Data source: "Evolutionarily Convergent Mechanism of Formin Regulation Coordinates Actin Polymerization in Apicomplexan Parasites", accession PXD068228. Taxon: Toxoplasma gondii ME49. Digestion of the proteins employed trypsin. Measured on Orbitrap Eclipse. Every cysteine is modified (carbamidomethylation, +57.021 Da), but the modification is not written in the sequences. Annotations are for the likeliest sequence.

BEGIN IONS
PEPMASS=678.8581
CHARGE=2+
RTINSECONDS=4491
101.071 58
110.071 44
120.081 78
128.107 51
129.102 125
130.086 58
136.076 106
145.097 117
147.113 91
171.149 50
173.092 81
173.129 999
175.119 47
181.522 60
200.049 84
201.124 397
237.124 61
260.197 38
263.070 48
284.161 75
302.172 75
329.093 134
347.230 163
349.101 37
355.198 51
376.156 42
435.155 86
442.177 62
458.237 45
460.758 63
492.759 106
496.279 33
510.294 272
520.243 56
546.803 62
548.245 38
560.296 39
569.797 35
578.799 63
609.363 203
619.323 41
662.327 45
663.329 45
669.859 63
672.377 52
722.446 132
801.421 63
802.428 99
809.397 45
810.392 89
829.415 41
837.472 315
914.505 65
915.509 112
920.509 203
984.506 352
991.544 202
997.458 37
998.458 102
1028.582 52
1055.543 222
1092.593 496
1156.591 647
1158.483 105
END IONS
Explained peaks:
ion	m/z
y(1)-H2O	129.102
y(1)-NH3	130.086
immonium Y	136.076
int. TA-CO	145.097
y(1)	147.113
int. TA	173.092
a(2)	173.129
b(2)	201.124
y(2)	260.197
int. M(ox)D	263.070
b(3)-H2O	284.161
b(3)	302.172
y(3)	347.230
b(4)-H2O	355.198
int. M(ox)DI	376.156
int. TAM(ox)D	435.155
y(8)-CH4SO^2	460.758
y(8)^2	492.759
y(4)	510.294
b(5)	520.243
y(10)-CH4SO^2	546.803
y(10)-H2O^2	569.797
y(10)^2	578.799
y(5)	609.363
y(11)-H2O^2	619.323
precursor-H2O^2	669.859
y(6)	722.446
b(8)-H2O	829.415
y(7)	837.472
y(8)-CH4SO	920.509
y(8)	984.506
y(9)-CH4SO	991.544
y(9)	1055.543
y(10)-CH4SO	1092.593
y(10)	1156.591
Interpretation: TVTAM(ox)DIVYSLK (confidence 0.99)
Calculated monoisotopic mass: 1355.7007 Da
Precursor error: +0.7 ppm
Bonds covered: 10 of 11
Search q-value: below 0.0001
Protein match: Histone H4 (TGME49_239260, A0A125YHU4)
Location: 81-92
Measured neutral mass: 1355.702 Da